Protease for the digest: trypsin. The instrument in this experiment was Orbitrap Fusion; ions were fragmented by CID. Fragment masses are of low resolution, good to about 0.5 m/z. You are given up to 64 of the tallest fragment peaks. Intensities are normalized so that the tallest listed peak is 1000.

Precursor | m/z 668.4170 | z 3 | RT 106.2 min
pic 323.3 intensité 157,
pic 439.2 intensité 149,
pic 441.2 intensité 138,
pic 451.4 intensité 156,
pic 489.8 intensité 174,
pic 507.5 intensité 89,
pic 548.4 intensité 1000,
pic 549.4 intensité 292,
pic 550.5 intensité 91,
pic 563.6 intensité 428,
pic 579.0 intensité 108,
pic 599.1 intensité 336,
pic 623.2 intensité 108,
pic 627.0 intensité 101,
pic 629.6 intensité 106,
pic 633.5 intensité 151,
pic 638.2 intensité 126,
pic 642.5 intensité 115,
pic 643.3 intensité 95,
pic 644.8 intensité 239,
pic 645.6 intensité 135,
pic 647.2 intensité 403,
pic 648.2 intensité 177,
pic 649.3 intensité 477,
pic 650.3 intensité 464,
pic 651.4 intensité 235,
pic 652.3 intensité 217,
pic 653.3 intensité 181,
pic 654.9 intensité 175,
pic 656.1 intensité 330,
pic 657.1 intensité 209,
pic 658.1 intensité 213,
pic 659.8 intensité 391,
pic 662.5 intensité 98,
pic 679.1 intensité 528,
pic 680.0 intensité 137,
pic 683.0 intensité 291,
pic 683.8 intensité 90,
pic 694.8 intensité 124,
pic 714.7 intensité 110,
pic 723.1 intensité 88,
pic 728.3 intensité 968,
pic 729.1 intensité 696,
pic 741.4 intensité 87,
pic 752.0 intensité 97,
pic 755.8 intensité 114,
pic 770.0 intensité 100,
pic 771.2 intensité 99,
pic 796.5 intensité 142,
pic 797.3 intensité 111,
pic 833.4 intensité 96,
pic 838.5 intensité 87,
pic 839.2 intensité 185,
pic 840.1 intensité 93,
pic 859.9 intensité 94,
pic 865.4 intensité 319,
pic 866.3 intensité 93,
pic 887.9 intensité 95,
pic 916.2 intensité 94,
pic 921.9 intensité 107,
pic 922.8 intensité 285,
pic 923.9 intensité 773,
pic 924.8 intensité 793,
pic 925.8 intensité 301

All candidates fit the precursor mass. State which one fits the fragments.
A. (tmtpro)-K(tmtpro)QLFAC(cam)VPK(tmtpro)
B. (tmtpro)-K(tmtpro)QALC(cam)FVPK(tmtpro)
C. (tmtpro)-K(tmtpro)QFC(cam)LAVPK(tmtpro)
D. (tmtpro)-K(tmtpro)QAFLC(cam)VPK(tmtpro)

Option A.

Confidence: 0.99
Marked peaks:
y1+: 451.4
y2+: 548.4
y3+: 647.2
b2+: 865.4
b3++: 489.8
b4++: 563.6
b5++: 599.1
b6++: 679.1
b7++: 728.3
precursor-H2O+++: 662.5
y2+ 13C: 549.4
y3+ 13C: 648.2
b2+ 13C: 866.3